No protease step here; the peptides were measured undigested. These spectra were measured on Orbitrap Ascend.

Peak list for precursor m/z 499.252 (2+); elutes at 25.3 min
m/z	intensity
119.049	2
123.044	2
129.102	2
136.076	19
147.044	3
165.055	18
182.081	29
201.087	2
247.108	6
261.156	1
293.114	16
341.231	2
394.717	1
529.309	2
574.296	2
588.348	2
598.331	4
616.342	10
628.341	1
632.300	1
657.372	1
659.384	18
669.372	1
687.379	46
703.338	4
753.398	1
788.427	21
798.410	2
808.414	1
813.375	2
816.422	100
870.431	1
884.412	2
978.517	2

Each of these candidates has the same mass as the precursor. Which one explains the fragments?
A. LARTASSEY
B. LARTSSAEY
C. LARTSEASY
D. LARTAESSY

B, namely LARTSSAEY. Matched b and y ions per candidate: 6 for A, 8 for B, 6 for C and 5 for D.

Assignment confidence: 99%
Peaks accounted for:
  816.422 b8
  687.379 b7
  182.081 y1
  788.427 a8
  136.076 Imm-Y
  659.384 a7
  293.114 y2-H2O
  616.342 b6
  598.331 b6-H2O
  884.412 y8
  529.309 b5
  201.087 internal AE
  813.375 y7
  341.231 b3
  798.410 b8-H2O
  588.348 a6
  669.372 b7-H2O